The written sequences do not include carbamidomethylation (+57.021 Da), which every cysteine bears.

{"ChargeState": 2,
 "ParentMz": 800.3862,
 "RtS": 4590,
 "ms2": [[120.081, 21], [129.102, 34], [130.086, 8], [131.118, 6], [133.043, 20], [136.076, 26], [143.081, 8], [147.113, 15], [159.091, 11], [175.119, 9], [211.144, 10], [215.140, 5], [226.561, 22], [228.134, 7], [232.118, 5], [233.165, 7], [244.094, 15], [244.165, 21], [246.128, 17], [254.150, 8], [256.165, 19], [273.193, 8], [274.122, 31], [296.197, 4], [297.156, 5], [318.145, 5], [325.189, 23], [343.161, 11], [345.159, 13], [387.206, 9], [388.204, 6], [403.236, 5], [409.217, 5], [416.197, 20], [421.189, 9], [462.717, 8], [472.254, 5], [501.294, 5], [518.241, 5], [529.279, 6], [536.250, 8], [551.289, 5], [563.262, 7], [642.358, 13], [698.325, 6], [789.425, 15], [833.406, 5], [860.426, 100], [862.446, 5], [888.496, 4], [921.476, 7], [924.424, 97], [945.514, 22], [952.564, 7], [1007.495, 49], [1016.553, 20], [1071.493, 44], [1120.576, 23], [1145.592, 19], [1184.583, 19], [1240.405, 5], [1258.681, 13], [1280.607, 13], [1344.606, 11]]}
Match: AALCLFPEM(+15.99)AAYAR
Assignment confidence: 0.99
Modifications: oxidation on M9; Chemical formula: C71H110N18O20S2; Share of listed intensity explained: 56%; Bond coverage: 9 of 13; Organism: Fervidobacterium pennivorans; Measured neutral mass: 1598.758 Da; Order taken from the database: P7-E8, Y12-A13
Fragment matches:
- y1+, 175.119
- y3+, 409.217
- y5+, 551.289
- y6+, 698.325
- y8+, 924.424
- y8++, 462.717
- y9+, 1071.493
- y9++, 536.250
- y10+, 1184.583
- y11+, 1344.606
- b2+, 143.081
- b3+, 256.165
- b4+, 416.197
- b5+, 529.279
- y8-CH4SO+, 860.426
- y9-CH4SO+, 1007.495
- y10-CH4SO+, 1120.576
- y11-CH4SO+, 1280.607
- a4+, 388.204
- int(ALC), 345.159
- int(LCL), 387.206
- int(CLF), 421.189
- int(CLFP), 518.241
- imm. F, 120.081
- imm. C(cam), 133.043
- imm. Y, 136.076

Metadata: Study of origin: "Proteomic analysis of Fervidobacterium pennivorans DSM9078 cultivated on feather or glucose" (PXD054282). The sample under study is from Fervidobacterium pennivorans DSM 9078. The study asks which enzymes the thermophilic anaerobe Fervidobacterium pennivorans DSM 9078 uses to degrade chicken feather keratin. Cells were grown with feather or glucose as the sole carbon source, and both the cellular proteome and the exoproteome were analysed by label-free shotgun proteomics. Conditions of this sample: strain: DSM 9078; genome: CP003260. The sample was digested using trypsin. Mass spectrometer: Orbitrap Exploris 480.